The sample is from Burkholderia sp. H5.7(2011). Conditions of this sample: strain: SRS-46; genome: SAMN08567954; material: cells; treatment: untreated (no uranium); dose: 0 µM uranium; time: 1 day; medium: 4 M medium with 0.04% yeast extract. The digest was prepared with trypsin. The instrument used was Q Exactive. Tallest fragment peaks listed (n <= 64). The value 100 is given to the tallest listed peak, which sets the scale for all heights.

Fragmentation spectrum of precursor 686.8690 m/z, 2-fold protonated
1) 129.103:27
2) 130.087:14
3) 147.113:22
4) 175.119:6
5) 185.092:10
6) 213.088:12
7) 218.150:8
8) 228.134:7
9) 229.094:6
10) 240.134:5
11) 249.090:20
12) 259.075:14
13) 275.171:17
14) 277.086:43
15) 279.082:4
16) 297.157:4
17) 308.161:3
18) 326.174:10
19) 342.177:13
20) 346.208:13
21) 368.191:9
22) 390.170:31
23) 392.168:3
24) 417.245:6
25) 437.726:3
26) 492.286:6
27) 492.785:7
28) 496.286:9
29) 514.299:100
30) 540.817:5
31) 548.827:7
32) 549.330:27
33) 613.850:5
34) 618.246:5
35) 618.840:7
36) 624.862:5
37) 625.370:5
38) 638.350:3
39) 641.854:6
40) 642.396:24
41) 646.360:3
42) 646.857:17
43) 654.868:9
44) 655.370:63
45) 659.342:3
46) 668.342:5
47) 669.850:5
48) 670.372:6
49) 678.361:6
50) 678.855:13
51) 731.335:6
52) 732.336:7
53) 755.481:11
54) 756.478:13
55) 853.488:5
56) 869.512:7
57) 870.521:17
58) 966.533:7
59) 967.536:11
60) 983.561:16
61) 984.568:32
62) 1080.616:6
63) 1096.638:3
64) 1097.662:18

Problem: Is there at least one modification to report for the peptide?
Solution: Yes. Modification entry: oxidation on M1.

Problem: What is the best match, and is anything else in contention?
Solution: M[Oxidation]ELNNLKPAAGAK [secure]

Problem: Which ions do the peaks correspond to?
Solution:
  129.103 y1-H2O
  130.087 y1-NH3
  147.113 y1
  213.088 b2-CH4SO
  218.150 y2
  228.134 internal-LN
  229.094 internal-NN
  240.134 internal-PAA
  249.090 a2
  259.075 b2-H2O
  275.171 y3
  277.086 b2
  297.157 internal-PAAG
  326.174 b3-CH4SO
  342.177 internal-LNN
  346.208 y4
  368.191 internal-PAAGA
  390.170 b3
  417.245 y5
  492.286 y10^2
  492.785 y10^2 iso1
  514.299 y6
  548.827 y11^2
  625.370 y7-NH3
  642.396 y7
  654.868 precursor-CH4SO^2
  678.361 precursor-NH3^2
  731.335 b6
  755.481 y8
  869.512 y9
  966.533 y10-NH3
  983.561 y10
  1096.638 y11